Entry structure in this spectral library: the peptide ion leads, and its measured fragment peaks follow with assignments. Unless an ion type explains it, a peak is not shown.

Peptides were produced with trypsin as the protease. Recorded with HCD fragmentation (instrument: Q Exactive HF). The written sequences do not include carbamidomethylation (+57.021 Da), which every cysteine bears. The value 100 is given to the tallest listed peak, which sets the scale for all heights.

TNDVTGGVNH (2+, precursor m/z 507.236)
156.0764 (57) "y1"
188.1026 (9) "a2"
198.0864 (11) "b2-H2O"
199.0713 (14) "b2-NH3"
216.0977 (67) "b2"
230.0758 (17) "internal ND"
252.1080 (13) "y2-H2O"
253.0929 (25) "y2-NH3"
270.1194 (59) "y2"
313.1141 (13) "b3-H2O"
314.0985 (35) "b3-NH3"
315.1660 (8) "internal VTGG"
331.1237 (100) "b3"
426.2109 (23) "y4"
483.2336 (41) "y5"
567.2573 (16) "y6-NH3"
584.2800 (89) "y6"
683.3499 (22) "y7"
798.3765 (31) "y8"
ID confidence: very high, 99%